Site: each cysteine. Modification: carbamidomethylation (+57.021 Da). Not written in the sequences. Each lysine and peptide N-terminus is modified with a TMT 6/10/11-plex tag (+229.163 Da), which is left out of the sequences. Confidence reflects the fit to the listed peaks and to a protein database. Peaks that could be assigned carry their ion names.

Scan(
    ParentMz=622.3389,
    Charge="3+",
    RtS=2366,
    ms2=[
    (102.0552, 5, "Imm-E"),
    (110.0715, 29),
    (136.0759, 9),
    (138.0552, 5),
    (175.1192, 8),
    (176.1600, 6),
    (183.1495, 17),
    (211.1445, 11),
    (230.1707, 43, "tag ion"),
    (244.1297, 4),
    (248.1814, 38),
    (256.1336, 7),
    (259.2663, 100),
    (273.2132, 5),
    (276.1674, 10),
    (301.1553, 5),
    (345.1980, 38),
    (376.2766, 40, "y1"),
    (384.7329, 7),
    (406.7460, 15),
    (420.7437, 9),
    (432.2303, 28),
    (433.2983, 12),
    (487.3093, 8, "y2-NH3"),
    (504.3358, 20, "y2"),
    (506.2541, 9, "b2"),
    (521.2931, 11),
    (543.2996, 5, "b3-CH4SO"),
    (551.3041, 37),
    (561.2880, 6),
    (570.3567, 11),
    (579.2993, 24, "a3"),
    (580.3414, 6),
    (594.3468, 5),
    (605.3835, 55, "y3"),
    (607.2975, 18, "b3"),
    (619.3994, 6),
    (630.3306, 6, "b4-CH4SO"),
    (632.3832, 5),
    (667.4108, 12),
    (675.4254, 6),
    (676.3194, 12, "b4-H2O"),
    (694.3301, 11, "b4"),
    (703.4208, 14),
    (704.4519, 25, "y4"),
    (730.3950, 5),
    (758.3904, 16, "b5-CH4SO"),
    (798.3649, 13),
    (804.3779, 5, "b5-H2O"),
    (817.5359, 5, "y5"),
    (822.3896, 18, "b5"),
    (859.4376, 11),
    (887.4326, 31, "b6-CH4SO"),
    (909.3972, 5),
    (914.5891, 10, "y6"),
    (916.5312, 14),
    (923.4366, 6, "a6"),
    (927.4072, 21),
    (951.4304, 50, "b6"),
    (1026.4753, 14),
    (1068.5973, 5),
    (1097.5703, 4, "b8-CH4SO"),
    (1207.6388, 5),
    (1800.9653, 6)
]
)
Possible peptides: {"M(+15.99)ETSQEPLVTQK": "almost certain, 99%"}
PTMs: oxidation on M1
Theoretical neutral mass: 1864.0018 Da
Precursor error: -3.7 ppm
Bond coverage: 10 of 11

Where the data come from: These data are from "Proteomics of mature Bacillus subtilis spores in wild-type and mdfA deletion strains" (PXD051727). The origin of the sample is Bacillus subtilis PY79. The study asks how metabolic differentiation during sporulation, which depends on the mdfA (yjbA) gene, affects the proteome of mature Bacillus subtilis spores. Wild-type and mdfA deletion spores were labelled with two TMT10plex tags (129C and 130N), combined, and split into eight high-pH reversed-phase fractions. Recorded for this sample: strain: PY79; material: mature spores; extract: high pH reversed-phase peptide fraction; fraction: 2. Cleaved with trypsin. Analysis was carried out on Orbitrap Fusion.